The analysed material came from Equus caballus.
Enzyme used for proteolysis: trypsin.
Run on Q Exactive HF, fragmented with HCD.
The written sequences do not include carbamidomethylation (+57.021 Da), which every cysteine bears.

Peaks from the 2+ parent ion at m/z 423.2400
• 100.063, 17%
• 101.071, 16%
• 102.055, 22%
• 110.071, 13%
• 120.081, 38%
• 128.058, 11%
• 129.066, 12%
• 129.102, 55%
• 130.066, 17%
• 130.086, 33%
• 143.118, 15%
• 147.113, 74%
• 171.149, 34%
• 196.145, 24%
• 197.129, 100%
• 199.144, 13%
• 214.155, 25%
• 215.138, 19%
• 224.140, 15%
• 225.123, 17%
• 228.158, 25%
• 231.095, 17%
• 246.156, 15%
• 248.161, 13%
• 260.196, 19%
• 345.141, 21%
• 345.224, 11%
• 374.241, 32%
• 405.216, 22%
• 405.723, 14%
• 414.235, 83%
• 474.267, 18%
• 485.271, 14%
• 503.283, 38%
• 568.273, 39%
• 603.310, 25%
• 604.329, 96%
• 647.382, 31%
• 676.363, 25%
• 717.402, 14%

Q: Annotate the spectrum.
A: y1 +K 147.113, y2 +L 260.196, y3 +N 374.241, y4 +E 503.283, y5 +T 604.329, y1-18 129.102, y1-17 130.086, y4-18 485.271, b2-18 224.140, b2-17 225.123, b5-18 568.273, a1 101.071, a2 214.155, prec-18^2 414.235, internal LT-18 197.129, internal LT 215.138, internal TE 231.095, internal TEN 345.141, imm(E) 102.055

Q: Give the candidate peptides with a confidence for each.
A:
  QLTENLK, probability 99%

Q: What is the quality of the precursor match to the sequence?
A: m/z calculated: 423.2400. Resulting error: 0.0 ppm.

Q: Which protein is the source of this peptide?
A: CD109 antigen (CD109, A0A3Q2H3X2), residues 1019 to 1025.

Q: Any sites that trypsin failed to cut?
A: Missed sites: 0.

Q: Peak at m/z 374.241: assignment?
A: Assignment for m/z 374.241: y3, i.e. the last 3 residues (NLK), charge 1+.